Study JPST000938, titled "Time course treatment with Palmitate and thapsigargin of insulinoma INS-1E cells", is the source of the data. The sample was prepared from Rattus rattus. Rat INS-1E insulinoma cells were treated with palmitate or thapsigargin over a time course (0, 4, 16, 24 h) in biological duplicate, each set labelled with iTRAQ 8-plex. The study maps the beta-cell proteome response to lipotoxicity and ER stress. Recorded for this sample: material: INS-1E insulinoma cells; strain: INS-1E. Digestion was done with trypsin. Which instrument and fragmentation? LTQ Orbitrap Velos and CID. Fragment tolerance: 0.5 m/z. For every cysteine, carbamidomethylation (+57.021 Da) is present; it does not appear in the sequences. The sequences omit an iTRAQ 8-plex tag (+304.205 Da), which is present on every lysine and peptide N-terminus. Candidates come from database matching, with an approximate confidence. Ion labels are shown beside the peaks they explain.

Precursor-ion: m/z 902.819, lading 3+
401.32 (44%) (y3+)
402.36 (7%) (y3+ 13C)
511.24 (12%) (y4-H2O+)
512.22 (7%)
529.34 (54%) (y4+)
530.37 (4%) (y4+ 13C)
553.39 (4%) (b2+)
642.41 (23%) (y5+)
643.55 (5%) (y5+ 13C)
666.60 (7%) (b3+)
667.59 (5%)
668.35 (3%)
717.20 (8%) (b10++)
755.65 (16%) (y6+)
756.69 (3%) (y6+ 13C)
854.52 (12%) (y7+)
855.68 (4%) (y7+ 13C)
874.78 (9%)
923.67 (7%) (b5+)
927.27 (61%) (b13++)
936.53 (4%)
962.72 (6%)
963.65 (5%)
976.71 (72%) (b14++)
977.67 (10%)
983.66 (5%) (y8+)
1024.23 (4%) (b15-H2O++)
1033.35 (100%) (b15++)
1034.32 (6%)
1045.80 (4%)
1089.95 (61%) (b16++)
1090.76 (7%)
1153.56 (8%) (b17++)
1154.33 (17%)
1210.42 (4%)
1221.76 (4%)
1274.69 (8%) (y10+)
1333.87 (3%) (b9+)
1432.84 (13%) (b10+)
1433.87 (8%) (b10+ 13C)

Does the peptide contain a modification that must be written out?
None to report.

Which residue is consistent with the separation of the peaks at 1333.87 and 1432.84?
The gap is 98.97, which matches valine (V), residue mass 99.07.

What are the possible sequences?
#1 TFLPCPAELVYQEVILQPER (near certain, 99%)

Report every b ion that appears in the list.
b2, b3, b5, b9, b10, b13, b14, b15, b16 and b17.

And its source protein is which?
StAR-related lipid transfer protein 3 (Stard3, A0A9K3Y7H2, Rattus norvegicus), residues 288 to 307.

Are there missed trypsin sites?
Zero missed sites.